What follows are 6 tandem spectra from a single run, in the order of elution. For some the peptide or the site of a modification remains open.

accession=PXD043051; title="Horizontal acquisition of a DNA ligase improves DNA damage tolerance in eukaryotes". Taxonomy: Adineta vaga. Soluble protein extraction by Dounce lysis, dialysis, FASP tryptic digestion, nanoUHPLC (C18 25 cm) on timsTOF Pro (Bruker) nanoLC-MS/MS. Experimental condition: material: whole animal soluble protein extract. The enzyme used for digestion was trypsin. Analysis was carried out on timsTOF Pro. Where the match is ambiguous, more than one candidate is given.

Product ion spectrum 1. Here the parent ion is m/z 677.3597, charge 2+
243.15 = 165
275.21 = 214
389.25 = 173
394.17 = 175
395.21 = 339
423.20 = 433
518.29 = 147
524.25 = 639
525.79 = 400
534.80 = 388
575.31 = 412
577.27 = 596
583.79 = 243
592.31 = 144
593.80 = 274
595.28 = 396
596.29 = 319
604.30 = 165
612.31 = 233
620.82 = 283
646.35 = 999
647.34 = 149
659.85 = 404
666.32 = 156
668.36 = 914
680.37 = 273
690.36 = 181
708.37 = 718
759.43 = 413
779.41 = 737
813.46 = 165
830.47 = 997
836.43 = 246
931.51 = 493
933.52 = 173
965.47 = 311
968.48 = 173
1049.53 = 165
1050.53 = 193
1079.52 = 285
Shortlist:
- LGDHTALAGENKK, probability 99%
Monoisotopic mass: 1352.7048 Da
Error: +0.0 ppm
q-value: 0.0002
Measured neutral mass: 1352.705 Da
Cleavage: one end was not made by the enzyme
Annotated peaks:
243.15 = 165 "internal-NK"
275.21 = 214 "y2"
389.25 = 173 "y3"
394.17 = 175 "n/a"
395.21 = 339 "n/a"
423.20 = 433 "b4"
518.29 = 147 "y4"
524.25 = 639 "b5"
525.79 = 400 "y10-H2O 2+"
534.80 = 388 "y10 2+"
575.31 = 412 "y5"
577.27 = 596 "b6-H2O"
583.79 = 243 "y11-NH3 2+"
592.31 = 144 "y11 2+"
593.80 = 274 "n/a"
595.28 = 396 "b6"
596.29 = 319 "n/a"
604.30 = 165 "b12 2+"
612.31 = 233 "y12-NH3 2+"
620.82 = 283 "y12 2+"
646.35 = 999 "y6"
647.34 = 149 "n/a"
659.85 = 404 "n/a"
666.32 = 156 "n/a"
668.36 = 914 "precursor-H2O 2+"
680.37 = 273 "a7"
690.36 = 181 "b7-H2O"
708.37 = 718 "b7"
759.43 = 413 "y7"
779.41 = 737 "b8"
813.46 = 165 "y8-NH3"
830.47 = 997 "y8"
836.43 = 246 "b9"
931.51 = 493 "y9"
933.52 = 173 "n/a"
965.47 = 311 "b10"
968.48 = 173 "n/a"
1049.53 = 165 "n/a"
1050.53 = 193 "n/a"
1079.52 = 285 "b11"

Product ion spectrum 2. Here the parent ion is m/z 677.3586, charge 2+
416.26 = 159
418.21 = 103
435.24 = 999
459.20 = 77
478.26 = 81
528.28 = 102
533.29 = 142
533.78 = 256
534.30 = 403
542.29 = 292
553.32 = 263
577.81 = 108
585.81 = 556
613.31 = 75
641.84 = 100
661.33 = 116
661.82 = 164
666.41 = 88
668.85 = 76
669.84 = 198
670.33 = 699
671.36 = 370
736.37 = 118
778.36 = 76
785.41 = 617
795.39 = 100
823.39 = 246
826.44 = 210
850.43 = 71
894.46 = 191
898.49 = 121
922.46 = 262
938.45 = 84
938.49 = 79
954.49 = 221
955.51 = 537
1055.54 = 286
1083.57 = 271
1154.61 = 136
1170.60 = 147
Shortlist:
- AQVTQC(+57.02)IHALGR, probability 99%
Monoisotopic mass: 1352.6983 Da
Error: +3.2 ppm
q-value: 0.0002
Measured neutral mass: 1352.703 Da
Cleavage: one end was not made by the enzyme
Annotated peaks:
416.26 = 159 "y4"
418.21 = 103 "n/a"
435.24 = 999 "n/a"
459.20 = 77 "n/a"
478.26 = 81 "n/a"
528.28 = 102 "b5"
533.29 = 142 "n/a"
533.78 = 256 "n/a"
534.30 = 403 "n/a"
542.29 = 292 "n/a"
553.32 = 263 "y5"
577.81 = 108 "y10 2+"
585.81 = 556 "n/a"
613.31 = 75 "n/a"
641.84 = 100 "y11 2+"
661.33 = 116 "n/a"
661.82 = 164 "n/a"
666.41 = 88 "y6"
668.85 = 76 "n/a"
669.84 = 198 "n/a"
670.33 = 699 "n/a"
671.36 = 370 "n/a"
736.37 = 118 "n/a"
778.36 = 76 "n/a"
785.41 = 617 "n/a"
795.39 = 100 "n/a"
823.39 = 246 "n/a"
826.44 = 210 "y7"
850.43 = 71 "n/a"
894.46 = 191 "n/a"
898.49 = 121 "n/a"
922.46 = 262 "n/a"
938.45 = 84 "b8"
938.49 = 79 "n/a"
954.49 = 221 "y8"
955.51 = 537 "n/a"
1055.54 = 286 "y9"
1083.57 = 271 "n/a"
1154.61 = 136 "y10"
1170.60 = 147 "n/a"

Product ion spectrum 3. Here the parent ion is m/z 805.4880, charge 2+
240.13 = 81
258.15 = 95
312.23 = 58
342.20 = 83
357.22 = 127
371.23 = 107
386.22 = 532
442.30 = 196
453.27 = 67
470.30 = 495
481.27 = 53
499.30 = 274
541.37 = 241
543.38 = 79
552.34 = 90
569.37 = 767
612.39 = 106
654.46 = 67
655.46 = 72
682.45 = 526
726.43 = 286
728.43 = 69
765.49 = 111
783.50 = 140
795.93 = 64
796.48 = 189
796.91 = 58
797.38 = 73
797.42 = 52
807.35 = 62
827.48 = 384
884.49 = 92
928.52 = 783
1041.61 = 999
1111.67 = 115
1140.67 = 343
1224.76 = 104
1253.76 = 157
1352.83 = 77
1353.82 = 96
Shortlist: no confident match
Measured neutral mass: 1608.961 Da

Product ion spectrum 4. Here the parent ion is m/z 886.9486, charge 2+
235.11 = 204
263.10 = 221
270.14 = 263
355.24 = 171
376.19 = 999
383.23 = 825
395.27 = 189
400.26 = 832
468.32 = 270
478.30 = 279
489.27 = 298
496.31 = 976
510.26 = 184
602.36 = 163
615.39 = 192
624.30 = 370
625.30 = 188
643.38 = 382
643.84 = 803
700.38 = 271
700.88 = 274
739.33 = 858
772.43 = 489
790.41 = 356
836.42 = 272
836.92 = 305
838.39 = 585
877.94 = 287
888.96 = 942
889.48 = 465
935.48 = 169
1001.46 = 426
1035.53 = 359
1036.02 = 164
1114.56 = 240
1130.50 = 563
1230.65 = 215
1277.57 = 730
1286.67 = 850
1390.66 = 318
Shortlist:
- TPALIFEYVN(+0.98)NTDFK, probability 90%
- TPALIFEYVNN(+0.98)TDFK, probability 10%
Monoisotopic mass: 1771.8669 Da
Error: +8.9 ppm
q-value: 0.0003
Measured neutral mass: 1771.883 Da
Annotated peaks under the best match:
235.11 = 204 "internal-DF-CO"
263.10 = 221 "internal-DF"
270.14 = 263 "b3"
355.24 = 171 "a4"
376.19 = 999 "n/a"
383.23 = 825 "b4"
395.27 = 189 "internal-PALI"
400.26 = 832 "n/a"
468.32 = 270 "a5"
478.30 = 279 "b5-H2O"
489.27 = 298 "n/a"
496.31 = 976 "b5"
510.26 = 184 "y4"
602.36 = 163 "n/a"
615.39 = 192 "a6"
624.30 = 370 "y5"
625.30 = 188 "n/a"
643.38 = 382 "b6"
643.84 = 803 "n/a"
700.38 = 271 "n/a"
700.88 = 274 "n/a"
739.33 = 858 "y6"
772.43 = 489 "b7"
790.41 = 356 "n/a"
836.42 = 272 "y14 2+"
836.92 = 305 "y14 2+ iso1"
838.39 = 585 "y7"
877.94 = 287 "precursor-H2O 2+"
888.96 = 942 "n/a"
889.48 = 465 "n/a"
935.48 = 169 "b8"
1001.46 = 426 "y8"
1035.53 = 359 "n/a"
1036.02 = 164 "n/a"
1114.56 = 240 "n/a"
1130.50 = 563 "y9"
1230.65 = 215 "n/a"
1277.57 = 730 "y10"
1286.67 = 850 "n/a"
1390.66 = 318 "y11"

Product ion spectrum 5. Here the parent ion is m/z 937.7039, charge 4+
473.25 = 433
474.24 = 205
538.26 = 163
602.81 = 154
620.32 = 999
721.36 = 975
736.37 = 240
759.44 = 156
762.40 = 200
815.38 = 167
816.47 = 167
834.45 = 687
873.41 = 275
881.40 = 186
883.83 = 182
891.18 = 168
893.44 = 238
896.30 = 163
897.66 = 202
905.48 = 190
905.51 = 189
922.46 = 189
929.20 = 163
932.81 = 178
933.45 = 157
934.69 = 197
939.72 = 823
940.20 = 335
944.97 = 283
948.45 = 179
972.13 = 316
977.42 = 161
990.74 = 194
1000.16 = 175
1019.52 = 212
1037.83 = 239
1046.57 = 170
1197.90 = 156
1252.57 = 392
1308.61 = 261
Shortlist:
- DGQAMLWDLNDGK(+57.02)HLYTLDSGDIINALTFSPNR, probability 20%
- DGQAMLWDLNDGKH(+57.02)LYTLDSGDIINALTFSPNR, probability 5%
Measured neutral mass: 3746.786 Da
Annotated peaks under the best match:
473.25 = 433 "y4"
474.24 = 205 "n/a"
538.26 = 163 "n/a"
602.81 = 154 "n/a"
620.32 = 999 "y5"
721.36 = 975 "y6"
736.37 = 240 "n/a"
759.44 = 156 "n/a"
762.40 = 200 "n/a"
815.38 = 167 "n/a"
816.47 = 167 "n/a"
834.45 = 687 "y7"
873.41 = 275 "n/a"
881.40 = 186 "n/a"
883.83 = 182 "n/a"
891.18 = 168 "n/a"
893.44 = 238 "n/a"
896.30 = 163 "n/a"
897.66 = 202 "n/a"
905.48 = 190 "y8"
905.51 = 189 "n/a"
922.46 = 189 "n/a"
929.20 = 163 "n/a"
932.81 = 178 "n/a"
933.45 = 157 "precursor-NH3 4+"
934.69 = 197 "n/a"
939.72 = 823 "n/a"
940.20 = 335 "n/a"
944.97 = 283 "n/a"
948.45 = 179 "b25 3+"
972.13 = 316 "b26 3+"
977.42 = 161 "n/a"
990.74 = 194 "n/a"
1000.16 = 175 "n/a"
1019.52 = 212 "y9"
1037.83 = 239 "n/a"
1046.57 = 170 "n/a"
1197.90 = 156 "n/a"
1252.57 = 392 "n/a"
1308.61 = 261 "b23 2+"

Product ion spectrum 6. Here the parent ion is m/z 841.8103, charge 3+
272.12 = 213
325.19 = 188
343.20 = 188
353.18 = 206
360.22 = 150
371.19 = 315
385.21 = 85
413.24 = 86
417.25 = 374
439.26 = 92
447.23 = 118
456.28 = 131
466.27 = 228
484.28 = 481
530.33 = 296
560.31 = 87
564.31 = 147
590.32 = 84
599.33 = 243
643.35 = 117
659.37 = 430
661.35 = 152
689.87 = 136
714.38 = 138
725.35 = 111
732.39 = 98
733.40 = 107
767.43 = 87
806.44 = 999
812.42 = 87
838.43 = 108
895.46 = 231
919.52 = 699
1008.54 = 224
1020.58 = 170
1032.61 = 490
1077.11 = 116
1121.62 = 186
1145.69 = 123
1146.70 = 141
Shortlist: unassigned
Measured neutral mass: 2522.409 Da